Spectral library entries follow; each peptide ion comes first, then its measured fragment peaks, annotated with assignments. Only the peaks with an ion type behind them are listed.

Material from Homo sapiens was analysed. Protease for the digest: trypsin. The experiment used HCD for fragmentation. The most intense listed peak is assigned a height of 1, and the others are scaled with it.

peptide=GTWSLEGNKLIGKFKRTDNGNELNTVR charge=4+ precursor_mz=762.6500
120.081/0.04 (F immonium)
131.081/0.05 (a2)
159.078/0.08 (b2)
159.091/0.63 (W immonium)
327.145/0.10 (b3-H2O)
414.175/0.03 (b4-H2O)
489.275/0.04 (y4)
602.363/0.09 (y5)
616.995/0.04 (y16+++)
654.680/0.05 (y17+++)
723.140/0.27 (y25++++)
723.386/0.16 (y25++++ 13C)
758.155/0.05 (parent-H2O++++)
758.401/0.13 (parent-NH3++++)
773.090/0.05 (y20+++)
792.099/0.21 (y21+++)
832.426/0.11 (y14++)
835.116/0.41 (y22+++)
872.810/0.49 (y23+++)
896.466/0.14 (y15++)
901.822/1.00 (y24+++)
924.987/0.29 (y16++)
963.854/0.27 (y25+++)
981.528/0.12 (y17++)
1016.508/0.14 (y9)
1038.071/0.04 (y18++)
Confidence: high, 90%

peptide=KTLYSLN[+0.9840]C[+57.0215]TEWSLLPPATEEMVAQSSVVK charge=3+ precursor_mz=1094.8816
129.102/0.12 (y1-H2O)
136.075/0.06 (Y immonium)
147.112/0.04 (y1)
159.091/0.14 (W immonium)
173.128/0.02 (y3++)
201.123/0.02 (int. SL)
246.180/0.05 (y2)
266.149/0.04 (int. PPA)
432.279/0.01 (y4)
506.297/0.02 (b4)
597.268/0.02 (b10-H2O++)
625.277/0.05 (int. PPATEE)
690.322/0.02 (b11-H2O++)
706.410/0.06 (b6)
718.405/0.06 (y7)
729.356/0.02 (y14-H2O++)
733.832/0.05 (b12-H2O++)
738.374/0.08 (y14++)
742.839/0.04 (b12++)
777.887/0.05 (y15-H2O++)
786.898/1.00 (y15++)
790.368/0.02 (b13-H2O++)
817.481/0.02 (y8)
948.512/0.02 (y9)
1077.547/0.02 (y10)
1206.593/0.02 (y11)
1211.545/0.05 (b10)
1378.681/0.01 (y13)
1466.639/0.02 (b12-H2O)
1475.749/0.07 (y14)
1572.790/0.38 (y15)
1597.745/0.04 (b13)
1685.853/0.02 (y16)
1692.810/0.01 (b14-H2O)
1710.837/0.11 (b14)
Confidence: very high, 99%